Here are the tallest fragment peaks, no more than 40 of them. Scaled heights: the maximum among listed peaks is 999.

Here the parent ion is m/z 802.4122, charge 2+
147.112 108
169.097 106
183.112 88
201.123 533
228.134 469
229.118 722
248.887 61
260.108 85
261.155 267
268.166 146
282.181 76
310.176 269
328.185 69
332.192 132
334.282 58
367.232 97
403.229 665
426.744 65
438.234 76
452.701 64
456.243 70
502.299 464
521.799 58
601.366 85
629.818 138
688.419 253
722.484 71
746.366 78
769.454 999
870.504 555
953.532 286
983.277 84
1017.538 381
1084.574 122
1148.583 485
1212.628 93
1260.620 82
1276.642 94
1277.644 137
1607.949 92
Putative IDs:
1. EVVQMM[Oxidation]TPAVVAANK (99%)
Mass error: -0.7 ppm
Matched intensity: 84%
Bond coverage: 12 of 14
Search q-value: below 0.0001
Residues whose order the peaks leave open: E1-V2, P8-A9
Fragment matches:
  147.112 y1
  169.097 int PA
  201.123 a2
  228.134 int VQ
  229.118 b2
  260.108 int QM
  261.155 y2
  268.166 int PAV
  310.176 b3-H2O
  328.185 b3
  332.192 y3
  367.232 int PAVV
  403.229 y4
  426.744 y9-H2O 2+
  438.234 b4-H2O
  456.243 b4
  502.299 y5
  601.366 y6
  629.818 y12-H2O 2+
  769.454 y8
  870.504 y9
  1017.538 y10
  1084.574 y11-CH4SO
  1148.583 y11
  1276.642 y12
  1277.644 y12 13C

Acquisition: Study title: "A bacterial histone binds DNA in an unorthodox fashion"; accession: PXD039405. Cleaved with trypsin. Frag. method: HCD.